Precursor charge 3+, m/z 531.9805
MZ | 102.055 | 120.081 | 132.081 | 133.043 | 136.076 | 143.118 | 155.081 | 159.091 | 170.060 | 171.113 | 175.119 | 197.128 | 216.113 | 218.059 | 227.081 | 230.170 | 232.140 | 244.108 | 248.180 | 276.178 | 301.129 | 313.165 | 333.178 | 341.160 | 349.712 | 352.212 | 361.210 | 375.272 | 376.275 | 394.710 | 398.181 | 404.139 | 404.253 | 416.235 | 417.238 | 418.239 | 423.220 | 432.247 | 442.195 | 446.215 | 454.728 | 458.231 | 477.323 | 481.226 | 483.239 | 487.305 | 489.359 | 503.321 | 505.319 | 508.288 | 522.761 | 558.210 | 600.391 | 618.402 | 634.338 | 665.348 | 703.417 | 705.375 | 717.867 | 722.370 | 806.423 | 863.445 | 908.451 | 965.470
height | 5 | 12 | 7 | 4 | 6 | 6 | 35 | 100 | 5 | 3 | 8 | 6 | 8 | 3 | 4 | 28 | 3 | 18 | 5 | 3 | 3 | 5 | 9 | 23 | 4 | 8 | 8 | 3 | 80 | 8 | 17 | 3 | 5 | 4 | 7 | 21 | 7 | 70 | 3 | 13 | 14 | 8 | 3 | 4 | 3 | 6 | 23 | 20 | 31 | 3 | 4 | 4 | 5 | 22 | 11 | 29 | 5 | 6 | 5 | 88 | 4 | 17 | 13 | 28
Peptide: (tmt)-FQEATGIELK(tmt) - very high
Modifications: a TMT 6/10/11-plex tag on the N-terminus and a TMT 6/10/11-plex tag on K10 | Theoretical neutral mass: 1592.9180 Da | Precursor error: +1.1 ppm | Protein's organism: Oceanidesulfovibrio marinus | Measured neutral mass: 1592.920 Da | Residues whose order the peaks leave open: F1-E3
Labelled peaks:
m/z 376.275: y1
m/z 230.170: intact tag
m/z 489.359: y2
m/z 618.402: y3
m/z 863.445: b6
m/z 120.081: immonium F
m/z 634.338: b3
m/z 705.375: b4
m/z 102.055: immonium E
m/z 600.391: y3-H2O
m/z 806.423: b5

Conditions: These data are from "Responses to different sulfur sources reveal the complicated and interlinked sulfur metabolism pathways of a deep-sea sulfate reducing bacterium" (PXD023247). Organism: Oceanidesulfovibrio marinus. The sample: run type: fraction series; strain: CS1; material: cells. Digest: trypsin. These are HCD spectra acquired on Q Exactive Plus.